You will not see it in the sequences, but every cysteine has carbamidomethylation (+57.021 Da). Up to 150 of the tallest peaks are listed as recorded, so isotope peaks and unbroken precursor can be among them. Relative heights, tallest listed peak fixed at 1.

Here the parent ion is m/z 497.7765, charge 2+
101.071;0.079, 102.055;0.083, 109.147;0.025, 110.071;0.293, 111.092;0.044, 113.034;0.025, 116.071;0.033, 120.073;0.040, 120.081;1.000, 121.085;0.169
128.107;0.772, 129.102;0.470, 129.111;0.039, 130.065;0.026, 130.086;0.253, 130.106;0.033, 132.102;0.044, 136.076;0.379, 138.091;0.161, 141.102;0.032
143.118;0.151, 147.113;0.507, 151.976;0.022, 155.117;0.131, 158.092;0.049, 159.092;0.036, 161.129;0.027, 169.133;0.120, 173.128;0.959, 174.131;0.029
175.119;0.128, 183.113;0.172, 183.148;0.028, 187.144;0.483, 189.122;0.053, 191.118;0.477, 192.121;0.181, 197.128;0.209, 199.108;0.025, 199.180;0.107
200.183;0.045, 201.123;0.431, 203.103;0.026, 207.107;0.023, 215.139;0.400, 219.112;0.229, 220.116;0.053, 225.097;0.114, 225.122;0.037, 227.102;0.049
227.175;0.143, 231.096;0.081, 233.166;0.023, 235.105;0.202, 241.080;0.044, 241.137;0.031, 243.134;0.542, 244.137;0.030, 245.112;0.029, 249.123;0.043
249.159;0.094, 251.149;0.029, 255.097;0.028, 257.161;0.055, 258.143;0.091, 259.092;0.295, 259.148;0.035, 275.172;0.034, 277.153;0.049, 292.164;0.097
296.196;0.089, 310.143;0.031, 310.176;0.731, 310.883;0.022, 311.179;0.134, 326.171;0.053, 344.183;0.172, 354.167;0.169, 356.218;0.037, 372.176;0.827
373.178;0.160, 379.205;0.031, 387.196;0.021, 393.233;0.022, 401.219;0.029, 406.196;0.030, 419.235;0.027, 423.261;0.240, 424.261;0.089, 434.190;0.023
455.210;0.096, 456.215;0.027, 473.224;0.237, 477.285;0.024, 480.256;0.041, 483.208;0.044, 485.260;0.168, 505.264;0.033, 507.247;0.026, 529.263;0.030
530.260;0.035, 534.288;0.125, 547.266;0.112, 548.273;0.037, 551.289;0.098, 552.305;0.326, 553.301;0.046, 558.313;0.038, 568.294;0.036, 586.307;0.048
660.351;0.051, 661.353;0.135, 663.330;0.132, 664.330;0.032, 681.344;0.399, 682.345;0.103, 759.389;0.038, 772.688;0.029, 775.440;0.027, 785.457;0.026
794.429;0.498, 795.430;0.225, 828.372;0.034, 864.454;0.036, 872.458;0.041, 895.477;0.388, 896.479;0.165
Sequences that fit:
* VTLEELYK - 99%
Mass error: +0.2 ppm
Intensity explained: 49%
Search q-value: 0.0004
Protein: Chaperone dnaJ (NCU00465, U9WH18)
Protein positions: 133-140
Neutral mass: 993.538 Da
Order not fixed by the main ion series: none
Fragment annotation:
102.055	immonium E
129.102	y1-H2O
130.086	y1-NH3
136.076	immonium Y
147.113	y1
173.128	a2
174.131	a2 iso1
183.113	b2-H2O
201.123	b2
292.164	y2-H2O
296.196	b3-H2O
310.176	y2
311.179	y2 iso1
326.171	internal-TLE-H2O
344.183	internal-TLE
354.167	internal-LEE-H2O
372.176	internal-LEE
373.178	internal-LEE iso1
406.196	internal-ELY
423.261	y3
424.261	y3 iso1
473.224	internal-TLEE
485.260	internal-LEEL
534.288	y4-H2O
552.305	y4
663.330	y5-H2O
664.330	y5-H2O iso1
681.344	y5
682.345	y5 iso1
794.429	y6
795.430	y6 iso1
895.477	y7
896.479	y7 iso1

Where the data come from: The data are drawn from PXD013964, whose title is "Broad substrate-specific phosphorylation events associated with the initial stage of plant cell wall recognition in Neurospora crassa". Taxon: Neurospora crassa. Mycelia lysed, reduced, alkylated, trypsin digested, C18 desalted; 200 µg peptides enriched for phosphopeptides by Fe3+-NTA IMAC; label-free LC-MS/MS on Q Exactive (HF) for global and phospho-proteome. The sample: strain: FGSC 2489; genotype: wild type; medium: Vogel's salts, pre-grown on 2% sucrose; treatment: glucomannodextrins; dose: 2 mM; time: 2 minute. The proteins underwent trypsin digestion.